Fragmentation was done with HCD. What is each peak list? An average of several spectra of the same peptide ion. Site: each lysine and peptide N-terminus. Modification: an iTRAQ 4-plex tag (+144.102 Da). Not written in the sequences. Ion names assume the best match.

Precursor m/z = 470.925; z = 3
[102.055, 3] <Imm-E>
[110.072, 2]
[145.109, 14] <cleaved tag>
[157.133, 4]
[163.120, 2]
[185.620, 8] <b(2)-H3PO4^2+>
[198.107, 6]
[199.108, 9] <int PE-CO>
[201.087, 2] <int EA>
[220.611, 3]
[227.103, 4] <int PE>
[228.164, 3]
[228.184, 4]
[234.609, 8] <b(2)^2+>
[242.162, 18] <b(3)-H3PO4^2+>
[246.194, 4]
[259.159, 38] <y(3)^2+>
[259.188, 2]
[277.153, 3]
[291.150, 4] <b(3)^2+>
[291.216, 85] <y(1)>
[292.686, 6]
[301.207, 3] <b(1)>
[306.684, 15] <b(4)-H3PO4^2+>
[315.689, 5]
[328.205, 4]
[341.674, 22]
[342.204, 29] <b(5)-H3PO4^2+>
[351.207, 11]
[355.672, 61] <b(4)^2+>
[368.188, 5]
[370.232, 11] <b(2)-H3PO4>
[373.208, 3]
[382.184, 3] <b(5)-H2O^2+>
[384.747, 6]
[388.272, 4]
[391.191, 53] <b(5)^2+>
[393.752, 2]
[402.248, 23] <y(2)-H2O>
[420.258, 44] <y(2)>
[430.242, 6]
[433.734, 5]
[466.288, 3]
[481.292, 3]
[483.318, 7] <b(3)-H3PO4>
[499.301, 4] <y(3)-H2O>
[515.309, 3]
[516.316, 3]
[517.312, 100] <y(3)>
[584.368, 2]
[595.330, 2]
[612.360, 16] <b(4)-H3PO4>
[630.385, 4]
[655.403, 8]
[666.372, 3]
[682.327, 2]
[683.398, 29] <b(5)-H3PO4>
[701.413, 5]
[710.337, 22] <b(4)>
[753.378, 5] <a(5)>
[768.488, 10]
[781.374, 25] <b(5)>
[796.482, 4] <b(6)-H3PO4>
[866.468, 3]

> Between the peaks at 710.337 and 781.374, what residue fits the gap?
Difference 71.037, in line with alanine (A) (residue mass 71.037).

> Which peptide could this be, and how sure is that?
RS[+79.9663]LEAIPEK
Est. probability: 0.99

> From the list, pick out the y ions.
y1, y2 and y3.

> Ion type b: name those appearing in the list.
b1, b2, b3, b4 and b5.

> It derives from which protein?
Inactive phospholipase C-like protein 2 (Plcl2, Q8K394), residues 1113 to 1121.